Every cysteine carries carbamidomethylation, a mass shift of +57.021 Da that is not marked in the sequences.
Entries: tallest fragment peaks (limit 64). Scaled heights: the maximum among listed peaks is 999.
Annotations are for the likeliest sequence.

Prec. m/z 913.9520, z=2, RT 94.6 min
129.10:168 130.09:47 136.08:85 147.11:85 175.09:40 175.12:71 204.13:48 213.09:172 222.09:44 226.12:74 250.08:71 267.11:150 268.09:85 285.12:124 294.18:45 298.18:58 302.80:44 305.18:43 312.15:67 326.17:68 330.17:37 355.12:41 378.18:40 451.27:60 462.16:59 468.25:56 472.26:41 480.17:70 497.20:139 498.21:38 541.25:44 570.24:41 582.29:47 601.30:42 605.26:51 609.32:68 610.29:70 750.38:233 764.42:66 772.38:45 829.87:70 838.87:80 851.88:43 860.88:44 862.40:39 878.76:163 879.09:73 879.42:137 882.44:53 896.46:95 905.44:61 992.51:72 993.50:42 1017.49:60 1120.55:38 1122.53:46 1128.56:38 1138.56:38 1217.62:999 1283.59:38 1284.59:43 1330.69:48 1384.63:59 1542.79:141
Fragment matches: y1 +R (175.12), y3 +YL (451.27), y6 +PSD (750.38), y7 +E (879.42), y8 +L (992.51), y9 +Q (1120.55), y10 +P (1217.62), y10 2+ (609.32), y11 +I (1330.69), y13 +PD (1542.79), b2 +(ac)-QN (285.12), b4 +PD (497.20), b5 +I (610.29), y7-NH3 (862.40), b2-H2O (267.11), b2-NH3 (268.09), b4-NH3 (480.17), a5 (582.29), prec-NH3 2+ (905.44), int PD (213.09), int PQ (226.12), int PDI (326.17), int PQLE (468.25), immonium Y (136.08)
Candidates:
* (ac)-QNPDIPQLEPSDYLR - high
Modified residues: acetylation on the N-terminus
Chemical formula: C80H123N21O28
Calculated monoisotopic mass: 1825.8846 Da
Error: +2.6 ppm
Share of listed intensity explained: 58%
Bond coverage: 9 of 14
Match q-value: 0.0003
Residues whose order the peaks leave open: Q1-N2, P3-D4, P10-D12, Y13-L14

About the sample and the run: The specimen is from Mus musculus. Sample conditions: strain: C57BL/6; material: jejunum enterocytes. The sample was digested using trypsin. Frag. method: HCD.